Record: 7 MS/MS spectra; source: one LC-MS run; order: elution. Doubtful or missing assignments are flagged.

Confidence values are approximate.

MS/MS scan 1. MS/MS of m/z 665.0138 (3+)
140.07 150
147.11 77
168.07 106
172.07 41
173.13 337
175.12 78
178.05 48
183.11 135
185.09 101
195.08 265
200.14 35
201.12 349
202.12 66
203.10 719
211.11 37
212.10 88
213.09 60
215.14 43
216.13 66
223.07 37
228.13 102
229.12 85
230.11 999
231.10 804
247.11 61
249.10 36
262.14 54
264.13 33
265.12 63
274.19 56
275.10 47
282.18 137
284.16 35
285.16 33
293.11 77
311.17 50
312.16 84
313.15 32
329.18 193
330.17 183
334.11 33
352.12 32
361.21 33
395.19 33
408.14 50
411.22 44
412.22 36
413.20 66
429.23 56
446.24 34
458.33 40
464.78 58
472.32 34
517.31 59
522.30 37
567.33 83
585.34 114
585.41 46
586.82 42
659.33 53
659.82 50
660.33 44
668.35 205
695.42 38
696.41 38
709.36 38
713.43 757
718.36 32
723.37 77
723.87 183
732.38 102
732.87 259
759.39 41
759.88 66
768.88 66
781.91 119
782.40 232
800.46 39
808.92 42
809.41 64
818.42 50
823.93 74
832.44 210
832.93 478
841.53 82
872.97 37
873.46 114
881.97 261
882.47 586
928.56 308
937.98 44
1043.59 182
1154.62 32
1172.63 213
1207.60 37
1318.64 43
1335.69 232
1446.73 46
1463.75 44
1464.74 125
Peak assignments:
y(1): 147.11
int VT-CO: 173.13
int VT-H2O: 183.11
int QV-CO: 200.14
int VT: 201.12
a(2): 202.12
b(2)-H2O: 212.10
b(2)-NH3: 213.09
int SK: 216.13
int QV: 228.13
int VQ(deam): 229.12
b(2): 230.11
y(2): 262.14
int Q(deam)Y-CO: 265.12
int Q(deam)Y: 293.11
b(3)-H2O: 311.17
b(3)-NH3: 312.16
b(3): 329.18
int TVQ(deam): 330.17
y(3): 361.21
int YED: 408.14
b(4)-H2O: 412.22
b(4)-NH3: 413.20
int VTVQ(deam): 429.23
y(8)++: 464.78
y(4): 517.31
y(9)++: 522.30
int PVRVD: 567.33
y(10)++: 586.82
p-NH3+++: 659.33
y(11)++: 668.35
y(6)-H2O: 695.42
y(6)-NH3: 696.41
y(6): 713.43
y(12)-H2O++: 723.87
y(12)++: 732.87
y(13)++: 782.40
y(14)-H2O++: 823.93
y(14)++: 832.93
y(7): 841.53
y(15)-H2O++: 873.46
y(15)++: 882.47
y(8): 928.56
y(16)-NH3++: 937.98
y(9): 1043.59
y(10)-H2O: 1154.62
y(10): 1172.63
y(11): 1335.69
y(12)-H2O: 1446.73
y(12): 1464.74
Possible sequences:
- TQVTVQ(deam)YEDSKPVRVDK, strong
Precursor error: +1.6 ppm | Bond coverage: 14 of 16 | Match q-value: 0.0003 | Neutral mass: 1992.020 Da | Stretches of unproven order: T1-Q2, P12-V13

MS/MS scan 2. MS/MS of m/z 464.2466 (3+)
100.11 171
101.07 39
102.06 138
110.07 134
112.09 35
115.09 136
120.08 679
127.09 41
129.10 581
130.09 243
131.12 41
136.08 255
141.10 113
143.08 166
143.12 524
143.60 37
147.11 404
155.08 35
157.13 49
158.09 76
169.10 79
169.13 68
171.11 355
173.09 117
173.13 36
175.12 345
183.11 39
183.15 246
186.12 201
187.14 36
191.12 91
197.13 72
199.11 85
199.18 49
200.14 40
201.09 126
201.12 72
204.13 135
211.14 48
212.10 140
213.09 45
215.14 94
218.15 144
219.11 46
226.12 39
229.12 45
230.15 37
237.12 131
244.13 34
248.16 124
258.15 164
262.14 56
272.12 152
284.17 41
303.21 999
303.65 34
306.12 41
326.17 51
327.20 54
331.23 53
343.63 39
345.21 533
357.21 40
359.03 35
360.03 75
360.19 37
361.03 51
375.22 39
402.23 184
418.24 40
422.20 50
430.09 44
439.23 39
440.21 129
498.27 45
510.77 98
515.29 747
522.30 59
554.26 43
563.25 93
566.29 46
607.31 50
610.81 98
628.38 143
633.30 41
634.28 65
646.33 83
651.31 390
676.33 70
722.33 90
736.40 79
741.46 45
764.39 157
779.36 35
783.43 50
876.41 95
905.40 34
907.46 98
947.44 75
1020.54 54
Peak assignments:
Imm-E: 102.06
Imm-F: 120.08
y(1)-H2O: 129.10
y(1)-NH3: 130.09
a(2): 143.12
y(1): 147.11
b(2): 171.11
y(2)-H2O: 230.15
y(2): 248.16
int AAE: 272.12
y(3)-H2O: 327.20
y(3): 345.21
y(8)++: 510.77
int K(cam)DFD: 563.25
y(9)-H2O++: 566.29
y(5): 607.31
y(10)++: 610.81
y(11)++: 646.33
y(6): 722.33
y(7): 907.46
y(8): 1020.54
Possible sequences:
- VAAEIK(cam)DFDPTK, moderate
Neutral mass: 1389.718 Da

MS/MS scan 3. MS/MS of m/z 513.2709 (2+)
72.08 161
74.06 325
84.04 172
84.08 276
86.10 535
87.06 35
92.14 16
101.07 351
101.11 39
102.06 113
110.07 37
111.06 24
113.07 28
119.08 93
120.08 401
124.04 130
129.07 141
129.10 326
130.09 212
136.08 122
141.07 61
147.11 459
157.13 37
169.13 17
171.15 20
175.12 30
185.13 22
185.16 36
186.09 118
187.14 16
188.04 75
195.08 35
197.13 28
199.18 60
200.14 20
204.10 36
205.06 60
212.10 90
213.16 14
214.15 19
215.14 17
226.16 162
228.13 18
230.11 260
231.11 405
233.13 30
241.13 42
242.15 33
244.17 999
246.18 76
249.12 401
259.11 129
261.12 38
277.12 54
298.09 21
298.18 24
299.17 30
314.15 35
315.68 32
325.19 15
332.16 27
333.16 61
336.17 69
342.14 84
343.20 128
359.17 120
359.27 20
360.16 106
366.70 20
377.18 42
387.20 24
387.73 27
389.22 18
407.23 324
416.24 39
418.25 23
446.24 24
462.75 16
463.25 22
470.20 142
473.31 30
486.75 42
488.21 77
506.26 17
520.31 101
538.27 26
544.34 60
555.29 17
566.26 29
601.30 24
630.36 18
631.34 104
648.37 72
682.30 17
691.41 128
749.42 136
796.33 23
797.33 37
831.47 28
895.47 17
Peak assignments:
Imm-V: 72.08
Imm-K-NH3: 84.08
Imm-L/I: 86.10
Imm-N: 87.06
a(2): 101.07
Imm-K: 101.11
b(2)-H2O: 111.06
Imm-F: 120.08
b(2): 129.07
y(1)-H2O: 129.10
y(1)-NH3: 130.09
y(1): 147.11
b(3): 186.09
y(2): 246.18
int ANI: 299.17
int FAN: 333.16
y(3): 359.27
int FANI: 446.24
y(4): 473.31
y(5): 544.34
y(6): 691.41
y(8)-CH4SO: 831.47
y(8): 895.47
Possible sequences:
- GAGM(ox)FANIVK via the M+2 peak, very strong
Bond coverage: 8 of 9 | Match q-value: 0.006 | Neutral mass: 1024.527 Da (M+2 peak) | Stretches of unproven order: G1-A2
Probably mixed in: EFTQIYPK (2+, m/z 513.27): y(2) 244.17, b(2) 277.12, y(3) 407.23, y(4) 520.31, y(5) 648.37, y(6) 749.42

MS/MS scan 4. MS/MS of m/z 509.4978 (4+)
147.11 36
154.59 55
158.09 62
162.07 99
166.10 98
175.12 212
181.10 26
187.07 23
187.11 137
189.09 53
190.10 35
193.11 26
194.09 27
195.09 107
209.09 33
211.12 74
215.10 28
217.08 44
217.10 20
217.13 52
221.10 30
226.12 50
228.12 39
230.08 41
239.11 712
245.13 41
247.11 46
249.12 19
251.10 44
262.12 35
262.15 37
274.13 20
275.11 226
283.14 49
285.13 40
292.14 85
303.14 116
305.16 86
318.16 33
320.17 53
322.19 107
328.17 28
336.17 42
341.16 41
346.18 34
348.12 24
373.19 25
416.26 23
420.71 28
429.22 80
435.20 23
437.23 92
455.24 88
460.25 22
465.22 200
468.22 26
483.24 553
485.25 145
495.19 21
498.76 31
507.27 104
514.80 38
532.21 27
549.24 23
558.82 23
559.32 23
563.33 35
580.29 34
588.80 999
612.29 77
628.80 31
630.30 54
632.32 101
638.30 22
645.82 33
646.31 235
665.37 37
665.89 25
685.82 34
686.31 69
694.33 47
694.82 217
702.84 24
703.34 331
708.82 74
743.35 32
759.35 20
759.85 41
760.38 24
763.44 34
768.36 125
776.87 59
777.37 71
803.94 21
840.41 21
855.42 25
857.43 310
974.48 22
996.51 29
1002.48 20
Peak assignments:
y(1)-NH3: 158.09
y(1): 175.12
a(2): 211.12
int PF-CO: 217.13
b(2)-H2O: 221.10
int PQ: 226.12
int NN(deam): 230.08
b(2): 239.11
int PF: 245.13
int FN: 262.12
y(2)-NH3: 305.16
b(3)-H2O: 318.16
int YR: 320.17
y(2): 322.19
int TPF-H2O: 328.17
b(3): 336.17
int TPF: 346.18
int PQF: 373.19
y(6)-NH3++: 420.71
y(6)++: 429.22
int N(deam)YR: 435.20
a(4): 455.24
b(4)-H2O: 465.22
y(3)-NH3: 468.22
b(4): 483.24
y(3): 485.25
y(7)-NH3++: 498.76
y(7)++: 507.27
int NN(deam)YR: 549.24
y(8)-NH3++: 580.29
y(8)++: 588.80
b(5)-H2O: 612.29
b(5): 630.30
y(4): 632.32
b(10)++: 638.30
y(9)++: 646.31
y(10)-NH3++: 694.82
y(10)++: 703.34
y(5)-NH3: 743.35
y(5): 760.38
y(11)-NH3++: 768.36
y(11)++: 776.87
y(11)++ isotope: 777.37
y(6)-NH3: 840.41
y(6): 857.43
y(7)-NH3: 996.51
Possible sequences:
- HTPFFNN(deam)YRPQFYFR, strong
Precursor error: +4.1 ppm | Bond coverage: 13 of 14 | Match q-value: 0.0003 | Neutral mass: 2033.962 Da | Stretches of unproven order: H1-T2

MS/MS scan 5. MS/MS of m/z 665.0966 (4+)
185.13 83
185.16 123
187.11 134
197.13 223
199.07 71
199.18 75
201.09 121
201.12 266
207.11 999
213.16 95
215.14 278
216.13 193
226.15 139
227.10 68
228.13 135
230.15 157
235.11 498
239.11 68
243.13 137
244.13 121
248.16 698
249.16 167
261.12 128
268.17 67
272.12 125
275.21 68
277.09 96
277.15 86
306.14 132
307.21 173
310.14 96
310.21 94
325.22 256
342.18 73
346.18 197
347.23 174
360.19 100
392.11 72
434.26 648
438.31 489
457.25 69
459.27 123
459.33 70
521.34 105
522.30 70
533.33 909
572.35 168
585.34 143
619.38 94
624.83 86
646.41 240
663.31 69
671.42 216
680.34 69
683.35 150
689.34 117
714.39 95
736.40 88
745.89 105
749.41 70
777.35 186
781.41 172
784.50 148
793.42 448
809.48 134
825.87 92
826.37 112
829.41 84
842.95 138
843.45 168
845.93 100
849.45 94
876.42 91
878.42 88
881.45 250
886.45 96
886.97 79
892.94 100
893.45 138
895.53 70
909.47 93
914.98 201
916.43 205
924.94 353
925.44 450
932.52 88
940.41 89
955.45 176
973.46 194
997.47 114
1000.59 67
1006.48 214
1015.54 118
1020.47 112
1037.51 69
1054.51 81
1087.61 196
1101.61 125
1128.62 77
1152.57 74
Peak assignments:
b(2): 226.15
b(3)-H2O: 307.21
b(3): 325.22
b(4): 438.31
b(5)-CH4SO: 521.34
b(5): 585.34
b(6): 714.39
b(7): 829.41
b(9)-CH4SO: 909.47
b(16)-NH3++: 916.43
b(16)++: 924.94
b(16)++ isotope: 925.44
b(9)-H2O: 955.45
b(9): 973.46
b(17)-H2O++: 997.47
b(17)++: 1006.48
Possible sequences:
- KPVIM(ox)EDGSVNYRDLDYIVSAQK via the M+1 peak, moderate
Neutral mass: 2656.357 Da (M+1 peak)

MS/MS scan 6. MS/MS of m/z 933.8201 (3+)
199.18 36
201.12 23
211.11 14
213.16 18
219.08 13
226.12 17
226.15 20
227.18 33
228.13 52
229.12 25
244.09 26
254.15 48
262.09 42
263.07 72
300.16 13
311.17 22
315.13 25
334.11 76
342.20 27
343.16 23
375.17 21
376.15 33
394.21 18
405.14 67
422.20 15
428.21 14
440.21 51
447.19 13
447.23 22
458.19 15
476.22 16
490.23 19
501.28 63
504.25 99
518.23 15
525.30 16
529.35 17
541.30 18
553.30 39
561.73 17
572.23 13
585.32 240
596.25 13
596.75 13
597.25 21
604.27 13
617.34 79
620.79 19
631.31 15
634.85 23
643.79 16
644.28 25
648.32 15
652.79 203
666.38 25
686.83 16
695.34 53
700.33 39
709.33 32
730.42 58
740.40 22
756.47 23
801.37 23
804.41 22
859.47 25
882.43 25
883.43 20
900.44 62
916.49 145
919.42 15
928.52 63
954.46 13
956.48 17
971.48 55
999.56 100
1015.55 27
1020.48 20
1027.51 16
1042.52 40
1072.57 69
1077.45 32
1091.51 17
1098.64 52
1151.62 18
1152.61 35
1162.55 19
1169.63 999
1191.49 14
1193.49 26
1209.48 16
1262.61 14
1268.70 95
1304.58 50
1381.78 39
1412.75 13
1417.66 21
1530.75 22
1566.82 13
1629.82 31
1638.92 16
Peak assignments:
int LL-CO: 199.18
int TV: 201.12
b(2)-NH3: 211.11
int LV: 213.16
int AM(ox): 219.08
int LL: 227.18
b(2): 228.13
int DL: 229.12
int VPG: 254.15
int M(ox)D: 263.07
int GEI: 300.16
int PGVG: 311.17
int AM(ox)D: 334.11
int DLL: 342.20
b(3): 343.16
int M(ox)DL: 376.15
int AAM(ox)D: 405.14
int PGVGE: 440.21
int AM(ox)DL: 447.19
y(4): 447.23
b(4): 458.19
y(5): 504.25
int PGVGEI: 553.30
b(5): 572.23
y(12)++: 585.32
y(6): 617.34
y(13)++: 634.85
b(12)-H2O++: 643.79
b(12)-NH3++: 644.28
b(12)++: 652.79
b(6): 700.33
b(13)++: 709.33
y(7): 730.42
b(7): 801.37
y(8): 859.47
b(8)-H2O: 882.43
b(8): 900.44
y(9): 916.49
b(9)-NH3: 954.46
b(9): 971.48
y(10): 1015.55
b(10): 1042.52
y(11): 1072.57
y(12)-H2O: 1151.62
y(12)-NH3: 1152.61
y(12): 1169.63
y(13): 1268.70
b(12): 1304.58
y(14): 1381.78
b(13): 1417.66
b(14): 1530.75
b(15): 1629.82
Possible sequences:
- LNDDNKTVAAM(ox)DLLVPGVGEIIGGSQR via the M+1 peak, very strong
Bond coverage: 21 of 26 | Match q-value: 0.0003 | Neutral mass: 2798.438 Da (M+1 peak) | Stretches of unproven order: L1-N2, M11-D12, G24-R27

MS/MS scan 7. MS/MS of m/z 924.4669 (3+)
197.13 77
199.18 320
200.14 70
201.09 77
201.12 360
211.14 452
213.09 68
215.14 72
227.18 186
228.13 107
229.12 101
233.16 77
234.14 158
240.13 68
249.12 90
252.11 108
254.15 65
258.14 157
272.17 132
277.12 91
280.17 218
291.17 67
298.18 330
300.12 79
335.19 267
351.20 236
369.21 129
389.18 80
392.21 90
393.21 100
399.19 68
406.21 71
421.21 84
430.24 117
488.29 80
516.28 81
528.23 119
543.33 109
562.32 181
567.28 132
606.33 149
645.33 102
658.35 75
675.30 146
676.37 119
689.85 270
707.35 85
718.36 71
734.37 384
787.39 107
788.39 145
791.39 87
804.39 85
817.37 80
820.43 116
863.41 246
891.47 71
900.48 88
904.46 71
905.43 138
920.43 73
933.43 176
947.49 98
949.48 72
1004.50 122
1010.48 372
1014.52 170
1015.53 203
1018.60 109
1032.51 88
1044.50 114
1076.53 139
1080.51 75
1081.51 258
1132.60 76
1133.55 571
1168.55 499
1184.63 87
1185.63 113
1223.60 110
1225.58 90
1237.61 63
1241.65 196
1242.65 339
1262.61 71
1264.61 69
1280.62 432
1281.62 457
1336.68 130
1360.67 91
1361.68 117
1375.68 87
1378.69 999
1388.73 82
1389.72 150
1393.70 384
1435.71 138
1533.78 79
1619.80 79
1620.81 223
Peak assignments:
int IT-H2O: 197.13
int NI-CO: 200.14
b(2): 201.12
int IP: 211.14
int IT: 215.14
int NI: 228.13
int VE: 229.12
y(2): 234.14
b(3)-H2O: 240.13
int EF-CO: 249.12
b(3): 258.14
int EF: 277.12
int PLS-H2O: 280.17
int PLS: 298.18
int PSD: 300.12
y(3): 335.19
int PLSA: 369.21
a(4): 393.21
int PSDV: 399.19
int GYK(cam): 406.21
b(4): 421.21
int PLSAF: 516.28
int PSDVE: 528.23
y(5): 562.32
b(10)++: 567.28
b(5): 606.33
int PLSAFE: 645.33
int PSDVEF: 675.30
y(13)++: 689.85
y(7): 734.37
y(8): 863.41
b(8): 905.43
b(9): 1004.50
y(9): 1010.48
y(10): 1081.51
b(10): 1133.55
y(11): 1168.55
b(11)-H2O: 1262.61
y(12)-NH3: 1264.61
b(11): 1280.62
y(12): 1281.62
y(13)-H2O: 1360.67
y(13)-H2O isotope: 1361.68
b(12)-H2O: 1375.68
y(13): 1378.69
b(12): 1393.70
Possible sequences:
- TVGYK(cam)PSDVEFIPLSAFEGDNITSK, moderate
Neutral mass: 2770.379 Da

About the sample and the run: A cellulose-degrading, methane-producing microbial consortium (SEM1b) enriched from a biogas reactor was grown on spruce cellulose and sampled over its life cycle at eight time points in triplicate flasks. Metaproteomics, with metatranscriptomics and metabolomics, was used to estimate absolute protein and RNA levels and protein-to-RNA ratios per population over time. Conditions of this sample: organism: SEM1b microbial consortium (Ruminiclostridium thermocellum, Coprothermobacter proteolyticus, Methanothermobacter thermautotrophicus and others); material: cells from culture; medium: spruce cellulose medium; time: 23 h. Digested with trypsin. Note that the data were acquired on Q Exactive with HCD fragmentation.